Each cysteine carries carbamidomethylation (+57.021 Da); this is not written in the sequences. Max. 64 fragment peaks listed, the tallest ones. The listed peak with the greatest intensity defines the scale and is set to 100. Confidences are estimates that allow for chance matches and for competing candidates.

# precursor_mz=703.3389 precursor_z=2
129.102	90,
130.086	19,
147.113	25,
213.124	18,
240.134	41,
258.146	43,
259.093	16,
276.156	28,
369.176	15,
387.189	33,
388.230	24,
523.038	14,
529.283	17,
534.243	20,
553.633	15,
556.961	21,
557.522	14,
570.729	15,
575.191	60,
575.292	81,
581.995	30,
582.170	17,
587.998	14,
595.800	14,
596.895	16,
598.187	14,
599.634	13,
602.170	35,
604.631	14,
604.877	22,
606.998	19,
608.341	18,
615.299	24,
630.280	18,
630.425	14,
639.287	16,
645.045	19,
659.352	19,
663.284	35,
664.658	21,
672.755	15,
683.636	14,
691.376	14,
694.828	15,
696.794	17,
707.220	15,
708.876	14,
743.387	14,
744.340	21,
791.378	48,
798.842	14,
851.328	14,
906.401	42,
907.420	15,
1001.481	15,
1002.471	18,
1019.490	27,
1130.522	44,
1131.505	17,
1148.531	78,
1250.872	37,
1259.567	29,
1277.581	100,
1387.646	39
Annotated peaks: 147.113 is y1 +K | 276.156 is y2 +E | 534.243 is y4 +EE | 663.284 is y5 +E | 791.378 is y6 +K | 906.401 is y7 +D | 1019.490 is y8 +L | 1148.531 is y9 +E | 1277.581 is y10 +E | 639.287 is y10^2 | 258.146 is b2 +KE | 387.189 is b3 +E | 615.299 is b5 +LD | 743.387 is b6 +K | 1001.481 is b8 +EE | 1130.522 is b9 +E | 1259.567 is b10 +E | 630.280 is b10^2 | 129.102 is y1-H2O | 130.086 is y1-NH3 | 1002.471 is y8-NH3 | 1131.505 is y9-NH3 | 240.134 is b2-H2O | 369.176 is b3-H2O | 694.828 is prec-NH3^2 | 259.093 is internal-EE
Possible sequences:
  KEELDKEEEEK, very strong, 99%
Elemental formula: C58H96N14O26; Theoretical neutral mass: 1404.6620 Da; Matched intensity: 52%; Bond coverage: 10 of 10; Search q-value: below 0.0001; Order taken from the database: none

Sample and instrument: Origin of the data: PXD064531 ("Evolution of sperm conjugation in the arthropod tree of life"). Sample details: organism: Cuerna striata; material: spermatostyles (pooled from several males); extract: SDS-PAGE gel slice, in-gel tryptic digest; fraction: gel slice 3. The proteins were cleaved with trypsin. The mass spectrometer was Orbitrap Fusion Lumos.